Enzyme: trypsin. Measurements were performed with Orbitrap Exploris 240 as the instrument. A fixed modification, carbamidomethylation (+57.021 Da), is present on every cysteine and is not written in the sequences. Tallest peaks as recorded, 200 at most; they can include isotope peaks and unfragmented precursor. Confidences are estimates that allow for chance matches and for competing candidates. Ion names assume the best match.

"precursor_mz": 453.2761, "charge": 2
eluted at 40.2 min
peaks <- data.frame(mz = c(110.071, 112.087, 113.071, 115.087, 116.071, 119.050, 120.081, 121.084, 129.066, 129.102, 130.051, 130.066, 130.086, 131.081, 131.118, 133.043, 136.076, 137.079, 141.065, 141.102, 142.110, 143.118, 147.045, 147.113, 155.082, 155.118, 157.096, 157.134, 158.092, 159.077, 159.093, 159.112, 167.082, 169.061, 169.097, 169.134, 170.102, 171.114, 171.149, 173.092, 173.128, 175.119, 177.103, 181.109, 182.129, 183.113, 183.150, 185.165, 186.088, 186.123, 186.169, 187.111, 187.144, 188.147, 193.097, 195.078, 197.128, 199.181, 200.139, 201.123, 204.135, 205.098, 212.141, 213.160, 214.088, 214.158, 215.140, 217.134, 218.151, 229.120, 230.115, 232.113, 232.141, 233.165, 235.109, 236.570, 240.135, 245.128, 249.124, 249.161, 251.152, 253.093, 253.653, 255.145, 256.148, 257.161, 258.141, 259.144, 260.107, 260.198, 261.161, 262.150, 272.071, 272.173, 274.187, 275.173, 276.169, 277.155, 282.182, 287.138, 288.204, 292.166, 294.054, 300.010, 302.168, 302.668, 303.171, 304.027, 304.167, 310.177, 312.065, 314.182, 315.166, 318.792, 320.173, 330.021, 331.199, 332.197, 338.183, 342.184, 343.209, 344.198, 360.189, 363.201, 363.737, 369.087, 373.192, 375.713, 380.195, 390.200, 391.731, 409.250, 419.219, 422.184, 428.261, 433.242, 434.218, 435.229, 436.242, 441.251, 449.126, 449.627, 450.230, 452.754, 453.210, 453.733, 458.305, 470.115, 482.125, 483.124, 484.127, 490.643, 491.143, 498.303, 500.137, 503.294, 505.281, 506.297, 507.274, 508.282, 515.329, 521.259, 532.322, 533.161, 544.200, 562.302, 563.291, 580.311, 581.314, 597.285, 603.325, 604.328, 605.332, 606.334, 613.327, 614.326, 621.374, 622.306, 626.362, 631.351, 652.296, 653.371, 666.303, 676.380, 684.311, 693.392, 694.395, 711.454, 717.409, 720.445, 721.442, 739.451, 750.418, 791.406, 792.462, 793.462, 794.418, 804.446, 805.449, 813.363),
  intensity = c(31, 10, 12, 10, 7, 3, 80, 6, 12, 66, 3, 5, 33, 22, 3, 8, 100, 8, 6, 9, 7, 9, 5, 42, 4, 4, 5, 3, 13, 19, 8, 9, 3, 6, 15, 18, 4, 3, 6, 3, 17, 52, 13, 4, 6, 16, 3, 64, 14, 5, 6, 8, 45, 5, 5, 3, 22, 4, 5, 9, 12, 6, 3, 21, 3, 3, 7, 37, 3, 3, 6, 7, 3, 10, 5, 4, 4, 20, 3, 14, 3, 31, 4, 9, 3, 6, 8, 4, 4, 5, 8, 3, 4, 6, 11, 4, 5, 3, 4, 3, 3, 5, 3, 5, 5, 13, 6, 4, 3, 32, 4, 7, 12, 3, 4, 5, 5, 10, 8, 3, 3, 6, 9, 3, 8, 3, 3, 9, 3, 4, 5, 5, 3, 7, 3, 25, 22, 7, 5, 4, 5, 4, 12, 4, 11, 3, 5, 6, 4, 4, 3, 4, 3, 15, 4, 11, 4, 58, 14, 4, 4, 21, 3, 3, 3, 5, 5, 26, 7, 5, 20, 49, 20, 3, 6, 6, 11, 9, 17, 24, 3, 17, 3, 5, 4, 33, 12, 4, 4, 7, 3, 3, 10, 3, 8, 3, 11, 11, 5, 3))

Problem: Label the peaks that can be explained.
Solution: imm. F at 120.081 | imm. F 13C at 121.084 | y1-H2O at 129.102 | y1-NH3 at 130.086 | y1 at 147.113 | a2 at 185.165 | y2-H2O at 186.123 | a2 13C at 186.169 | y2-NH3 at 187.111 | y2 at 204.135 | b2 at 213.160 | internal TQG at 287.138 | y3-H2O at 314.182 | y3-NH3 at 315.166 | y3 at 332.197 | y4 at 433.242 | y5-H2O at 562.302 | y5-NH3 at 563.291 | y5 at 580.311 | y5 13C at 581.314 | y6 at 693.392 | y6 13C at 694.395 | y7 at 792.462 | y7 13C at 793.462

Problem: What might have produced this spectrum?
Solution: {"IVIFTQGK": "very strong"}
Another precursor seems to contribute: LRLDQLTASSTR, 3+, precursor 454.26. Ions: y1 at 175.119 | y2 at 276.169 | y3 at 363.201 | y4 at 450.230 | b4 at 498.303 | b5 at 626.362 | b6 at 739.451